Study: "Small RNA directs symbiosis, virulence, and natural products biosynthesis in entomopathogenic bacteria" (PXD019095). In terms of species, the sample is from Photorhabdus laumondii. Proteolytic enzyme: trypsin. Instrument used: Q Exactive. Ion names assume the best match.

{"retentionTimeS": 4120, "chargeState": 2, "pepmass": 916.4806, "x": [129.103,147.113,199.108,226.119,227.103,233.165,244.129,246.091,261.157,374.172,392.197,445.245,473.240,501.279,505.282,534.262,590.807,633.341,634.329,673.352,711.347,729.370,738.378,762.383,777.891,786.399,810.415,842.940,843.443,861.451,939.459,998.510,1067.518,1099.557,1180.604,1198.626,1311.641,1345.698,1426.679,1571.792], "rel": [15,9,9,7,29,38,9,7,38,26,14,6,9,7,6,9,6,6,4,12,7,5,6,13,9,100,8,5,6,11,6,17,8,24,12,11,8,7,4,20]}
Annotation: 786.40: b13++, 233.17: a2+, 261.16: b2+, 227.10: int PE, 374.17: int PEF, 1099.56: y9+, 1571.79: b13+, 998.51: y8+, 129.10: y1-H2O+, 392.20: y3+, 762.38: y6+, 673.35: y11++, 1198.63: y10+, 861.45: y7+, 473.24: int PEFV, 199.11: int PE-CO, 244.13: y2-NH3+, 777.89: b13-NH3++, 147.11: y1+, 1345.70: y11+, 711.35: int PEFVTH, 246.09: int MN, 590.81: y10-H2O++, 505.28: y4+, 633.34: y5+, 843.44: y14++ isotope, 842.94: y14++, 634.33: b5+
Putative peptide: FLPEFVTHVEQLMNK (prob. 90%)
PTMs: none
Elemental formula: C85H130N20O23S
Calculated monoisotopic mass: 1830.9338 Da
Precursor error: +7.0 ppm
Share of listed intensity explained: 84%
Backbone bonds with an ion: 13 of 14
Protein match: Sulfite reductase [NADPH] hemoprotein beta-component (cysI, Q7N8L5)
Measured neutral mass: 1830.947 Da
Residues the ladder does not order: P3-E4